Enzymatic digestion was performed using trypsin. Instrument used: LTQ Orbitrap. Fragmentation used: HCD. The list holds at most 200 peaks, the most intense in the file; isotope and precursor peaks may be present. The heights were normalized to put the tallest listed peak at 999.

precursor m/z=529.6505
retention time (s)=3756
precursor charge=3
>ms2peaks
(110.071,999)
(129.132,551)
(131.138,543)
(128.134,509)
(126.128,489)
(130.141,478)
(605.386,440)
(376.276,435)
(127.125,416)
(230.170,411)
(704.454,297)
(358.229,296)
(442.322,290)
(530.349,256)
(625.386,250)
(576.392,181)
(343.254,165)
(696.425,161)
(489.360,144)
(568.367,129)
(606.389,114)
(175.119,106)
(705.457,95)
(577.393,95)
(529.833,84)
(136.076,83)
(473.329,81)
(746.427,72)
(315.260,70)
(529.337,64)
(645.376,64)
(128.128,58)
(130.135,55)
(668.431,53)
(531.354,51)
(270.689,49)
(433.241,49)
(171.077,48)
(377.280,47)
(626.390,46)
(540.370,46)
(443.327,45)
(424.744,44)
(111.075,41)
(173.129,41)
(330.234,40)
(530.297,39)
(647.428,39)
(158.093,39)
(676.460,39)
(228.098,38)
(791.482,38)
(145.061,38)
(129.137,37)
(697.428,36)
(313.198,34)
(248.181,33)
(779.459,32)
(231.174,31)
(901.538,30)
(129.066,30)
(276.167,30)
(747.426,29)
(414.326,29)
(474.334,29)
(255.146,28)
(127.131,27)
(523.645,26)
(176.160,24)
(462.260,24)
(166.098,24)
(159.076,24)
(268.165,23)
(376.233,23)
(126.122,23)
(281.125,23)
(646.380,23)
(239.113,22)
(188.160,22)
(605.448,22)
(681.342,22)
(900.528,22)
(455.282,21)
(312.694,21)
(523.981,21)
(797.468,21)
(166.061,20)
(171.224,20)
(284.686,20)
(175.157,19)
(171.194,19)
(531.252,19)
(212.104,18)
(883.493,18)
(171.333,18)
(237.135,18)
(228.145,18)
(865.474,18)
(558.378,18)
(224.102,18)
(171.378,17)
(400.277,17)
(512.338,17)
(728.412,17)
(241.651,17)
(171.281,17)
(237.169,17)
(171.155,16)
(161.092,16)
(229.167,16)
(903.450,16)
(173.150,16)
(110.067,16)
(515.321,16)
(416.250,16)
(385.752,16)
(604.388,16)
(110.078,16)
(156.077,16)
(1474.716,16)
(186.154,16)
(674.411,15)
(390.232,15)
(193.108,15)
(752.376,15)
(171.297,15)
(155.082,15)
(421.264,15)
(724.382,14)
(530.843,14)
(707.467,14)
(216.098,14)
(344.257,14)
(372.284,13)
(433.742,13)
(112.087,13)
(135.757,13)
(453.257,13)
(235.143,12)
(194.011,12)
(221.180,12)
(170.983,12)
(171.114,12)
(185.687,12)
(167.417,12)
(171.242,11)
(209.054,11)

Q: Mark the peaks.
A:
  110.071 imm. H
  111.075 imm. H iso1
  126.122 reporter ion
  126.128 reporter ion
  127.125 reporter ion
  127.131 reporter ion
  128.128 reporter ion
  128.134 reporter ion
  129.132 reporter ion
  129.137 reporter ion
  130.135 reporter ion
  130.141 reporter ion
  131.138 reporter ion
  136.076 imm. Y
  155.082 internal GP
  230.170 intact tag
  231.174 intact tag iso1
  237.135 internal VH
  237.169 y2 2+
  239.113 internal HT
  315.260 a1
  343.254 b1
  344.257 b1 iso1
  376.276 y1
  377.280 y1 iso1
  414.326 a2
  421.264 b5 2+
  433.241 y6-H2O 2+
  433.742 y6-H2O 2+ iso1
  442.322 b2
  443.327 b2 iso1
  473.329 y2
  474.334 y2 iso1
  512.338 y3-H2O
  523.645 p-H2O 3+
  523.981 p-H2O 3+ iso1
  605.386 b3
  606.389 b3 iso1
  645.376 y4
  646.380 y4 iso1
  676.460 a4
  704.454 b4
  705.457 b4 iso1
  728.412 y5-H2O
  746.427 y5
  747.426 y5 iso1
  865.474 y6-H2O

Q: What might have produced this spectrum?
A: [TMT6plex]-LVYVHTN[Deamidated]GPK[TMT6plex] - 99%

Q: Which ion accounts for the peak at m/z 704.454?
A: Ion: b4. m/z: 704.454. Corresponds to the first 4 residues (LVYV), charge 1+.

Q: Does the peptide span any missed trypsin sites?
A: No missed cleavages.

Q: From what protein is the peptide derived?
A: ATP-dependent RNA helicase DHX30 (DHX30, Q7L2E3), residues 74 to 83.